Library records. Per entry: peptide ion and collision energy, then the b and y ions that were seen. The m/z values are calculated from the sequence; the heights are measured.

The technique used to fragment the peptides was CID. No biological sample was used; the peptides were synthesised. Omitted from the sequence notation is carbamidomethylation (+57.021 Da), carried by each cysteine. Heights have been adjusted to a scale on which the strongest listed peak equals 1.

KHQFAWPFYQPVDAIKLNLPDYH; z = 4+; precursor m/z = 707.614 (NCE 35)
m/z: 319.140, y: 0.060, assignment: y2;
m/z: 399.706, y: 0.070, assignment: b6²⁺;
m/z: 434.167, y: 0.010, assignment: y3;
m/z: 448.232, y: 0.050, assignment: b7²⁺;
m/z: 498.937, y: 0.180, assignment: y13³⁺;
m/z: 500.267, y: 0.020, assignment: y8²⁺;
m/z: 521.767, y: 0.130, assignment: b8²⁺;
m/z: 531.220, y: 0.060, assignment: y4;
m/z: 541.288, y: 0.020, assignment: b4;
m/z: 541.623, y: 0.010, assignment: y14³⁺;
m/z: 592.327, y: 0.020, assignment: y10²⁺;
m/z: 595.977, y: 0.030, assignment: y15³⁺;
m/z: 603.298, y: 0.210, assignment: b9²⁺;
m/z: 612.325, y: 0.060, assignment: b5;
m/z: 644.304, y: 0.020, assignment: y5;
m/z: 645.000, y: 0.010, assignment: y16³⁺;
m/z: 649.841, y: 0.070, assignment: y11²⁺;
m/z: 667.327, y: 0.690, assignment: b10²⁺;
m/z: 677.351, y: 0.680, assignment: y17³⁺;
m/z: 699.375, y: 0.030, assignment: y12²⁺;
m/z: 739.377, y: 0.140, assignment: y18³⁺;
m/z: 747.901, y: 1.000, assignment: y13²⁺;
m/z: 758.347, y: 0.020, assignment: y6;
m/z: 765.388, y: 0.040, assignment: b12²⁺;
m/z: 766.413, y: 0.030, assignment: b19³⁺;
m/z: 798.405, y: 0.210, assignment: b6;
m/z: 811.930, y: 0.140, assignment: y14²⁺;
m/z: 822.902, y: 0.010, assignment: b13²⁺;
m/z: 837.106, y: 0.090, assignment: b21³⁺;
m/z: 854.765, y: 0.020, assignment: y21³⁺;
m/z: 858.420, y: 0.020, assignment: b14²⁺;
m/z: 871.431, y: 0.020, assignment: y7;
m/z: 891.460, y: 0.010, assignment: b22³⁺;
m/z: 893.462, y: 0.260, assignment: y15²⁺;
m/z: 900.452, y: 0.020, assignment: y22³⁺;
m/z: 914.962, y: 0.020, assignment: b15²⁺;
m/z: 966.996, y: 0.080, assignment: y16²⁺;
m/z: 999.526, y: 0.020, assignment: y8;
m/z: 1015.523, y: 0.230, assignment: y17²⁺;
m/z: 1042.526, y: 0.050, assignment: b8;
m/z: 1205.589, y: 0.020, assignment: b9;
m/z: 1333.648, y: 0.030, assignment: b10

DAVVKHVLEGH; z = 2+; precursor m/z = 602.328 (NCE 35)
m/z: 187.071, y: 0.145, assignment: b2;
m/z: 213.098, y: 0.232, assignment: y2;
m/z: 286.140, y: 0.464, assignment: b3;
m/z: 325.685, y: 0.043, assignment: b6²⁺;
m/z: 342.141, y: 0.261, assignment: y3;
m/z: 346.180, y: 0.072, assignment: y6²⁺;
m/z: 375.219, y: 0.058, assignment: b7²⁺;
m/z: 385.208, y: 0.203, assignment: b4;
m/z: 410.227, y: 0.087, assignment: y7²⁺;
m/z: 455.225, y: 0.449, assignment: y4;
m/z: 459.761, y: 0.246, assignment: y8²⁺;
m/z: 496.282, y: 0.087, assignment: b9²⁺;
m/z: 509.296, y: 0.420, assignment: y9²⁺;
m/z: 513.303, y: 0.116, assignment: b5;
m/z: 524.793, y: 0.159, assignment: b10²⁺;
m/z: 544.814, y: 0.783, assignment: y10²⁺;
m/z: 554.293, y: 0.377, assignment: y5;
m/z: 650.362, y: 0.043, assignment: b6;
m/z: 691.352, y: 1.000, assignment: y6;
m/z: 749.430, y: 0.290, assignment: b7;
m/z: 819.447, y: 0.623, assignment: y7;
m/z: 862.515, y: 0.319, assignment: b8;
m/z: 918.516, y: 0.362, assignment: y8;
m/z: 991.557, y: 0.333, assignment: b9;
m/z: 1017.584, y: 0.058, assignment: y9;
m/z: 1048.579, y: 0.362, assignment: b10

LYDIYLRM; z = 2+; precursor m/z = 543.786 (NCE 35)
m/z: 277.155, y: 0.065, assignment: b2;
m/z: 306.159, y: 0.065, assignment: y2;
m/z: 392.182, y: 0.065, assignment: b3;
m/z: 419.243, y: 0.065, assignment: y3;
m/z: 469.261, y: 0.097, assignment: b7²⁺;
m/z: 487.244, y: 0.161, assignment: y7²⁺;
m/z: 505.266, y: 1.000, assignment: b4;
m/z: 582.307, y: 0.161, assignment: y4;
m/z: 695.391, y: 0.032, assignment: y5;
m/z: 810.418, y: 0.194, assignment: y6;
m/z: 937.514, y: 0.065, assignment: b7

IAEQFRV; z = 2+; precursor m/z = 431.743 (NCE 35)
m/z: 185.128, y: 0.390, assignment: b2;
m/z: 274.187, y: 0.150, assignment: y2;
m/z: 275.161, y: 0.020, assignment: y4²⁺;
m/z: 314.171, y: 0.140, assignment: b3;
m/z: 339.682, y: 0.140, assignment: y5²⁺;
m/z: 373.203, y: 0.420, assignment: b6²⁺;
m/z: 375.201, y: 0.040, assignment: y6²⁺;
m/z: 421.256, y: 0.230, assignment: y3;
m/z: 442.230, y: 0.050, assignment: b4;
m/z: 549.314, y: 0.330, assignment: y4;
m/z: 589.298, y: 0.030, assignment: b5;
m/z: 678.357, y: 1.000, assignment: y5;
m/z: 745.399, y: 0.060, assignment: b6;
m/z: 749.394, y: 0.290, assignment: y6